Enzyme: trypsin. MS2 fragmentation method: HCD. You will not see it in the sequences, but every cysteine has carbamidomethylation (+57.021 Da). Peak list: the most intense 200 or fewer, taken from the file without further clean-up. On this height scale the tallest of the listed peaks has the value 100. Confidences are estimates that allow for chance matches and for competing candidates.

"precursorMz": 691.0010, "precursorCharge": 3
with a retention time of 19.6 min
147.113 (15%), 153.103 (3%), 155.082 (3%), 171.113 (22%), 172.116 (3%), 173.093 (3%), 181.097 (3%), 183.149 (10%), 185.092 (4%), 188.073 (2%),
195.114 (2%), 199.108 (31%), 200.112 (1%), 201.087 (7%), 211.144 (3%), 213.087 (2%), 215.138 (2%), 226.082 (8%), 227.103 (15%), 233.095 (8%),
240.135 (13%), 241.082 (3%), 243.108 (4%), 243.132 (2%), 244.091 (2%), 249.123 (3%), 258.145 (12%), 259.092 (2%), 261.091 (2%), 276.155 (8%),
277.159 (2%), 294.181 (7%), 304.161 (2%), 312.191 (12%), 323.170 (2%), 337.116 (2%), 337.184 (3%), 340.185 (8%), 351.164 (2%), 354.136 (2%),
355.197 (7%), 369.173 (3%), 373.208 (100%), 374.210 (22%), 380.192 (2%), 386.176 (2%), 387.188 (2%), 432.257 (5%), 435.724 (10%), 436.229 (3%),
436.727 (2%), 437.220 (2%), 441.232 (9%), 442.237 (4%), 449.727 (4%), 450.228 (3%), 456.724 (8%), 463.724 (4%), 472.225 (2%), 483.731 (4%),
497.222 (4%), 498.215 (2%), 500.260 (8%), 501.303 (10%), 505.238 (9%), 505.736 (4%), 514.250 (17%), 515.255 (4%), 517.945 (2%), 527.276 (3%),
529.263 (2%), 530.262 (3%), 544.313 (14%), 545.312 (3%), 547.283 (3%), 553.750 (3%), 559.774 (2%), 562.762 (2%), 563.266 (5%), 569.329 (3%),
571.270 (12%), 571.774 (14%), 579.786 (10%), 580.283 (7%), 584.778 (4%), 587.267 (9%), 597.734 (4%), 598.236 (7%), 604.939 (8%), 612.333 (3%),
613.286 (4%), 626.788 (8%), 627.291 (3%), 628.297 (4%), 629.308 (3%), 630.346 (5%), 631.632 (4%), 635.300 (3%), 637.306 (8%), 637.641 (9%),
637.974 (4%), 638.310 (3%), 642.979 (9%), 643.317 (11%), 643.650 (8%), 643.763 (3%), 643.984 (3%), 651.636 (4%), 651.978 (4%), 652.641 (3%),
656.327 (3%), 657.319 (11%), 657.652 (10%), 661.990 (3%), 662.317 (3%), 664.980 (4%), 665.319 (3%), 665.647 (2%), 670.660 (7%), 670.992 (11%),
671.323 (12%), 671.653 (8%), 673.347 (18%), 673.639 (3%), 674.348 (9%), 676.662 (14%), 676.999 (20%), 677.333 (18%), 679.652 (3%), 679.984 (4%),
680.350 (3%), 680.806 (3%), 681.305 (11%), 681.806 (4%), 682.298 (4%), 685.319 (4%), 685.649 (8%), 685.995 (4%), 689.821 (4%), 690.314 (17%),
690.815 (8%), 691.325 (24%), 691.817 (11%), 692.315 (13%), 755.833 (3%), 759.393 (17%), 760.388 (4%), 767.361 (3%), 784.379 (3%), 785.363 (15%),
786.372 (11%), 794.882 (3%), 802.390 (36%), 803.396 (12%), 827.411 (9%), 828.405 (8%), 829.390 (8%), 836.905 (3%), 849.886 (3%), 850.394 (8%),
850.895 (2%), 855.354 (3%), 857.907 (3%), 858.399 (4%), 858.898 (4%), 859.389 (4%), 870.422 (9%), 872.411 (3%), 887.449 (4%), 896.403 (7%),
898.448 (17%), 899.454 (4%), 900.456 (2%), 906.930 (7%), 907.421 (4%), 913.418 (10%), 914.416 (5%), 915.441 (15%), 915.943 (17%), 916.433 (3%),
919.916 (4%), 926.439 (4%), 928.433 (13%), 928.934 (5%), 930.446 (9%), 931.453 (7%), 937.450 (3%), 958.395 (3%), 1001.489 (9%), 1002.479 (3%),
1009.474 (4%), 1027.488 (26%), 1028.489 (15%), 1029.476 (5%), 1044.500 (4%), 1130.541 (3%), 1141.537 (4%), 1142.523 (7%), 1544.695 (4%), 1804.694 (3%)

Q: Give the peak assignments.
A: 147.113: y1 +K, 276.155: y2 +E, 373.208: y3 +P, 544.313: y4 +K(+43.01), 673.347: y5 +E, 337.184: y5++, 802.390: y6 +E, 930.446: y7 +Q, 1044.500: y8 +N, 587.267: y9++ +E, 657.319: y16+++, 199.108: b2 +TP, 312.191: b3 +L, 441.232: b4 +E, 569.329: b5 +K, 827.411: b7 +EE, 898.448: b8 +A, 449.727: b8++, 1027.488: b9 +E, 514.250: b9++, 1141.537: b10 +N, 571.270: b10++, 635.300: b11++ +Q, 849.886: b14++ +EEK(+43.01), 258.145: y2-H2O, 355.197: y3-H2O, 527.276: y4-NH3, 656.327: y5-NH3, 784.379: y6-H2O, 785.363: y6-NH3, 913.418: y7-NH3, 456.724: y7-H2O++, 928.433: y15-NH3++, 181.097: b2-H2O, 294.181: b3-H2O, 680.350: b6-H2O, 1009.474: b9-H2O, 505.238: b9-H2O++, 562.762: b10-NH3++, 626.788: b11-NH3++, 755.833: b13-NH3++, 171.113: a2, 685.319: precursor-NH3+++, 173.093: EA-CO internal, 183.149: PL-CO internal, 201.087: EA internal, 211.144: PL internal, 215.138: LE-CO internal, 226.082: EN-H2O internal, 227.103: PE internal, 241.082: EE-H2O internal, 243.108: NQ internal, 243.132: LE internal, 244.091: EN internal, 259.092: EE internal, 340.185: PLE internal, 369.173: EKE-H2O internal, 387.188: EKE internal, 172.116: a2 isotope, 200.112: b2 isotope, 277.159: y2 isotope, 374.210: y3 isotope, 442.237: b4 isotope, 450.228: b8++ isotope, 505.736: b9-H2O++ isotope, 545.312: y4 isotope, 571.774: b10++ isotope, 627.291: b11-NH3++ isotope, 657.652: y16+++ isotope, 674.348: y5 isotope, 685.649: precursor-NH3+++ isotope, 786.372: y6-NH3 isotope, 803.396: y6 isotope, 899.454: b8 isotope, 900.456: b8 2nd isotope, 914.416: y7-NH3 isotope, 928.934: y15-NH3++ isotope, 931.453: y7 isotope, 1028.489: b9 isotope

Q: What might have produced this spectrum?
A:
1. TPLEKEEAENQEEK(+43.01)PEK (0.99)